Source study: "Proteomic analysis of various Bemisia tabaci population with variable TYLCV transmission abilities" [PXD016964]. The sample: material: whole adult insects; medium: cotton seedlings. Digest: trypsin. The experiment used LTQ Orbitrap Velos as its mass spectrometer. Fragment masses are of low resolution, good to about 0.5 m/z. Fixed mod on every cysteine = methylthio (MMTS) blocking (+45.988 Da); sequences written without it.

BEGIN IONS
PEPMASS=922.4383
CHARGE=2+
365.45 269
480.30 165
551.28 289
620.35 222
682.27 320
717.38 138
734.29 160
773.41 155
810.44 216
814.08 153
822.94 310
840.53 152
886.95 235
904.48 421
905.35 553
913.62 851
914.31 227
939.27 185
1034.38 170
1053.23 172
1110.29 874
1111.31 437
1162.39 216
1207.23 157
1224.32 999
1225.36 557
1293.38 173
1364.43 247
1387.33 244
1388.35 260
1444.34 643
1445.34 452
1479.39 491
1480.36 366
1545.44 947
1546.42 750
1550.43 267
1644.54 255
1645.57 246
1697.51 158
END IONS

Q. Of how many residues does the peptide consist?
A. Residue count: 17.

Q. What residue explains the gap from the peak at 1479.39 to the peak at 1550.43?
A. The step is 71.04; alanine (A) has residue mass 71.04 and matches it.

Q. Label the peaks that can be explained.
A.
y4+: 480.30
y5+ +A: 551.28
y6+ +M: 682.27
y7+ +Q: 810.44
y8+ +E: 939.27
y9+ +N: 1053.23
y10+ +G: 1110.29
y11+ +N: 1224.32
y12+ +Y: 1387.33
y13+ +G: 1444.34
y14+ +T: 1545.44
y14++: 773.41
y15+ +V: 1644.54
y15++: 822.94
y16++ +K: 886.95
b6+: 620.35
b7+ +N: 734.29
b9+ +GN: 905.35
b10+ +E: 1034.38
b11+ +Q: 1162.39
b12+ +M: 1293.38
b13+ +A: 1364.43
b14+ +D: 1479.39
b15+ +A: 1550.43
b16+ +F: 1697.51
y11-NH3+: 1207.23
b7-NH3+: 717.38
precursor-H2O++: 913.62
y10+ 13C: 1111.31
y11+ 13C: 1225.36
y12+ 13C: 1388.35
y13+ 13C: 1445.34
b14+ 13C: 1480.36
y14+ 13C: 1546.42
y15+ 13C: 1645.57

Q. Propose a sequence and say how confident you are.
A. AKVTGYNGNEQMADAFK
Reliability: 0.99

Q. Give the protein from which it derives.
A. Malate dehydrogenase (BEMITA_LOCUS7551, A0A7S5HG64), residues 79 to 95.

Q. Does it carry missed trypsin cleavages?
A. missed=1; after K2.

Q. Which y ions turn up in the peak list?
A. y4, y5, y6, y7, y8, y9, y10, y11, y12, y13, y14, y15 and y16.